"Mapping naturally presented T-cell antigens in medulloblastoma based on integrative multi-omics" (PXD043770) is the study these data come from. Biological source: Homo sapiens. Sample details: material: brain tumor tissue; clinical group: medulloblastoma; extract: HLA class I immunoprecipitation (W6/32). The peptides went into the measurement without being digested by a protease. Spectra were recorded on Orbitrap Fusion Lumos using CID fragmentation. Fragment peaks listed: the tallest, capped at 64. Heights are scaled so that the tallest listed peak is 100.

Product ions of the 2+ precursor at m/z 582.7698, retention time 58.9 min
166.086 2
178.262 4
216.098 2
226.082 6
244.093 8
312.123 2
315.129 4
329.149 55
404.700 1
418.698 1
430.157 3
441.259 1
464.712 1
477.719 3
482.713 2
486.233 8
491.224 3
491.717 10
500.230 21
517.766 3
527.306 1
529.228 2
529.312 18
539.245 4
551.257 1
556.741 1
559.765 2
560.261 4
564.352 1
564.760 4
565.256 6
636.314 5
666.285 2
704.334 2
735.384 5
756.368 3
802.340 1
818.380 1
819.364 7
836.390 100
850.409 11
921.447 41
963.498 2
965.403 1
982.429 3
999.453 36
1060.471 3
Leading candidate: NEADVHGIYF (99%)
Molecular formula: C53H73N13O17
Calculated monoisotopic mass: 1163.5247 Da
Cleavages seen: 7 of 9
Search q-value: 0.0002
From protein: Ceruloplasmin (CP, P00450)
Protein positions: 651-660
Species: Homo sapiens
Peak labels:
166.086 2 y1
178.262 4 unassigned
216.098 2 a2
226.082 6 b2-H2O
244.093 8 b2
312.123 2 unassigned
315.129 4 b3
329.149 55 y2
404.700 1 unassigned
418.698 1 b8 2+
430.157 3 b4
441.259 1 unassigned
464.712 1 unassigned
477.719 3 unassigned
482.713 2 unassigned
486.233 8 unassigned
491.224 3 b9-H2O 2+
491.717 10 b9-NH3 2+
500.230 21 b9 2+
517.766 3 unassigned
527.306 1 unassigned
529.228 2 b5
529.312 18 unassigned
539.245 4 unassigned
551.257 1 unassigned
556.741 1 unassigned
559.765 2 unassigned
560.261 4 unassigned
564.352 1 unassigned
564.760 4 unassigned
565.256 6 unassigned
636.314 5 y5
666.285 2 b6
704.334 2 unassigned
735.384 5 y6
756.368 3 unassigned
802.340 1 unassigned
818.380 1 b8-H2O
819.364 7 b8-NH3
836.390 100 b8
850.409 11 y7
921.447 41 y8
963.498 2 unassigned
965.403 1 unassigned
982.429 3 b9-NH3
999.453 36 b9
1060.471 3 unassigned